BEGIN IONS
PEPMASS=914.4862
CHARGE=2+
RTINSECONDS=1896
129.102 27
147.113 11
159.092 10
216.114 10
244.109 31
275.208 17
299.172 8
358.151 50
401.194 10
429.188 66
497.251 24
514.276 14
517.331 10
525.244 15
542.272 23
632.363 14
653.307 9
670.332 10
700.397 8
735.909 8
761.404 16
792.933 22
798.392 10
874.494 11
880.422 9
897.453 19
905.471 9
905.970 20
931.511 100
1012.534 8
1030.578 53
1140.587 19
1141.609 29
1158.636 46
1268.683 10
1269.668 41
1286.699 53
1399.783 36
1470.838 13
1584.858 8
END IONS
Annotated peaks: y1 at 147.113; y2 at 275.208; y4 at 517.331; y5 at 632.363; y6 at 761.404; y7 at 874.494; y8 at 931.511; y9 at 1030.578; y10 at 1158.636; y11 at 1286.699; y12 at 1399.783; y12^2 at 700.397; y13^2 at 735.909; y14 at 1584.858; y14^2 at 792.933; b2 at 244.109; b3 at 358.151; b4 at 429.188; b5 at 542.272; b6 at 670.332; b7 at 798.392; b8 at 897.453; y1-H2O at 129.102; y10-NH3 at 1141.609; y11-H2O at 1268.683; y11-NH3 at 1269.668; b5-NH3 at 525.244; b6-NH3 at 653.307; a2 at 216.114; a4 at 401.194; a5 at 514.276; precursor-H2O^2 at 905.471; precursor-NH3^2 at 905.970; int NAL at 299.172; W immonium at 159.092
Rank 1: GWNALQQVGLEDEIKK 0.99
Molecular formula: C81H130N22O26; Explained intensity: 92%; Backbone bonds with an ion: 13 of 15; Protein match: Kynurenine 3-monooxygenase (kmo, F0RAN6); Residues: 58-73; Protein's organism: Cellulophaga lytica

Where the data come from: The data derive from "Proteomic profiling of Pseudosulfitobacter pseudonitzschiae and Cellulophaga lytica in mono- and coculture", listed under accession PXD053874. The study's record names Cellulophaga lytica and Pseudosulfitobacter pseudonitzschiae. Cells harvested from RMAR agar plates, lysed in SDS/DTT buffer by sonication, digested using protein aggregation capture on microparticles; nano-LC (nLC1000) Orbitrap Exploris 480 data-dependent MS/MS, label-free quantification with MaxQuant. The sample: material: cells from agar colonies; medium: RMAR agar (1.2% agar). Peptides were generated by digestion with trypsin. Mass spectrometer Orbitrap Exploris 480, fragmentation HCD.